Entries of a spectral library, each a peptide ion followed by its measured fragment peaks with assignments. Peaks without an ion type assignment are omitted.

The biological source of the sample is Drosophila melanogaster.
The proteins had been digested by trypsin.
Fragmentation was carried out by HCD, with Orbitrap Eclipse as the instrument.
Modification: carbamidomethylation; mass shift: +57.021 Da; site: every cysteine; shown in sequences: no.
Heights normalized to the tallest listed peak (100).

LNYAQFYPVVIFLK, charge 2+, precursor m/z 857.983
147.11	8	y1
197.13	11	PV internal
200.10	9	AQ internal
200.14	12	a2
207.11	8	YA-CO internal
211.11	15	b2-NH3
228.13	100	b2
235.11	10	YA internal
250.12	10	NY-CO internal
260.20	10	y2
276.13	8	QF internal
278.11	12	NY internal
296.20	24	PVV internal
347.17	10	AQF internal
349.15	11	NYA internal
363.17	11	YAQ internal
391.20	36	b3
407.27	20	y3
409.28	13	PVVI internal
439.20	7	QFY internal
445.21	9	b4-NH3
462.23	8	b4
520.35	25	y4
556.35	20	PVVIF internal
619.42	12	y5
815.54	65	y7
978.60	40	y8
1125.67	46	y9
1236.70	15	y10-NH3
1253.73	28	y10
1324.76	25	y11
Est. probability: 0.99

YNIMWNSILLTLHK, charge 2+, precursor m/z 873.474
147.11	10	y1
159.09	15	Imm-W
200.14	11	NI-CO internal
228.13	10	NI internal
261.09	12	b2-NH3
278.11	100	b2
284.17	15	y2
391.20	39	b3
397.26	8	y3
498.30	17	y4
611.39	13	y5
724.47	17	y6
924.59	17	y8
1038.63	36	y9
1224.71	50	y10
1355.75	40	y11
Est. probability: 0.99